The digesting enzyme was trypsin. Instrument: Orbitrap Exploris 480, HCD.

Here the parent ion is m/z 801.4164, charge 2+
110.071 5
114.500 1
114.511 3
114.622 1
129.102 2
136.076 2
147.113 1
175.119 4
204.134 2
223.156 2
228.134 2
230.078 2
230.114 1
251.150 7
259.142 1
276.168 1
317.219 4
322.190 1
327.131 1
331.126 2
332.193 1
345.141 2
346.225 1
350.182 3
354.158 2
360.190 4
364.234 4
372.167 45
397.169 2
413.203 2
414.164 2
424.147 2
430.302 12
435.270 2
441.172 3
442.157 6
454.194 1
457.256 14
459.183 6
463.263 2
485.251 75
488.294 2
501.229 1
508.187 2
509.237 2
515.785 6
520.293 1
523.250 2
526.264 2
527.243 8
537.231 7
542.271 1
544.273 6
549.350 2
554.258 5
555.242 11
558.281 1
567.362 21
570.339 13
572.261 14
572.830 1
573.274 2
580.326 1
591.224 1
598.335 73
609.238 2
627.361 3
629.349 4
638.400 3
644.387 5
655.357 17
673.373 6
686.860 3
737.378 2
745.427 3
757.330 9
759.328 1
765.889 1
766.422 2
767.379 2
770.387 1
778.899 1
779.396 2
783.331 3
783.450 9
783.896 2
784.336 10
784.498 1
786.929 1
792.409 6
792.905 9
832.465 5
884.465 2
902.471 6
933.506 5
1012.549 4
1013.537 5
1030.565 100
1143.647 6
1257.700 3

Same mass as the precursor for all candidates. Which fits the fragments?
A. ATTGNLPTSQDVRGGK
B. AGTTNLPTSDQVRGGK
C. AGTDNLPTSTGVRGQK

C fits best.

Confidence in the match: 0.99
Labelled peaks: y1-H2O = 129.102 | y1 = 147.113 | b3 = 230.114 | b4-H2O = 327.131 | internal TDN = 331.126 | y3 = 332.193 | b4 = 345.141 | b5-H2O = 441.172 | b5-NH3 = 442.157 | b5 = 459.183 | y4 = 488.294 | y10++ = 515.785 | a6 = 544.273 | b6-H2O = 554.258 | b6-NH3 = 555.242 | y5-NH3 = 570.339 | b6 = 572.261 | y6-NH3 = 627.361 | y12++ = 629.349 | y6 = 644.387 | y13++ = 686.860 | y14++ = 737.378 | y7 = 745.427 | y15++ = 765.889 | precursor-H2O++ = 792.409 | precursor-NH3++ = 792.905 | y8 = 832.465 | y9 = 933.506 | y10-H2O = 1012.549 | y10-NH3 = 1013.537 | y10 = 1030.565 | y11 = 1143.647 | y12 = 1257.700